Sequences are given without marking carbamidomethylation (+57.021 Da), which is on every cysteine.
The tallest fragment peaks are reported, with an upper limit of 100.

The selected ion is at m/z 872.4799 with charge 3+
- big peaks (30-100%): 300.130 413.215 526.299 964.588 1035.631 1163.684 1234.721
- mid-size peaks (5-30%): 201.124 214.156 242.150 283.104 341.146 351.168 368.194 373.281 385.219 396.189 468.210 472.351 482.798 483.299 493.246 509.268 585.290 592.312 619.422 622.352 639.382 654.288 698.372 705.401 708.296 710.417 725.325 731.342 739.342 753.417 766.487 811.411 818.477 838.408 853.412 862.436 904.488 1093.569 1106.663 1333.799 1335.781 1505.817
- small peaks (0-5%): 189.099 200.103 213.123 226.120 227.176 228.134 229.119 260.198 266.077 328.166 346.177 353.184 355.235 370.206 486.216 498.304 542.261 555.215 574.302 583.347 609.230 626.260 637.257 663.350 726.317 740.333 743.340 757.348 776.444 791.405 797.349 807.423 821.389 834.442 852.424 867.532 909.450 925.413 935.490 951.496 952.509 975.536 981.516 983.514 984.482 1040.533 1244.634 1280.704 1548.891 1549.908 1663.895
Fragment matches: internal AGA 200.103 | internal TV 201.124 | internal QI-CO 214.156 | internal II 227.176 | internal VAG 228.134 | internal QI 242.150 | y_2+ 260.198 | b_2-NH3+ 283.104 | b_2+ 300.130 | internal PTF-H2O 328.166 | internal PTF 346.177 | internal QII 355.235 | y_3+ 373.281 | a_3+ 385.219 | b_3-NH3+ 396.189 | b_3+ 413.215 | y_4+ 472.351 | y_8++ 482.798 | y_8++ M+1 483.299 | internal PTFF 493.246 | a_4+ 498.304 | b_4-NH3+ 509.268 | b_4+ 526.299 | internal PTFFV 592.312 | y_5+ 619.422 | b_5-NH3+ 622.352 | b_5+ 639.382 | internal PTFFVI 705.401 | b_6+ 710.417 | y_6+ 766.487 | y_7+ 867.532 | b_8-NH3+ 935.490 | y_8+ 964.588 | y_9+ 1035.631 | y_10+ 1106.663 | y_11+ 1163.684 | y_12+ 1234.721 | y_13+ 1333.799 | y_16+ 1548.891 | y_17+ 1663.895
First choice: [Carbamyl]-QQIILANQDGGTVAGAAPTFFVILK (prob. 99%)
Formula: C119H191N31O35
Error: +2.3 ppm
Bonds covered: 19 of 24
Protein: MAX gene-associated protein (MGA, Q8IWI9)
Protein positions: 5-29
Protein's organism: Homo sapiens
Observed mass: 2614.418 Da

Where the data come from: Taxon: Homo sapiens. The digesting enzyme was trypsin. The fragments were produced by HCD.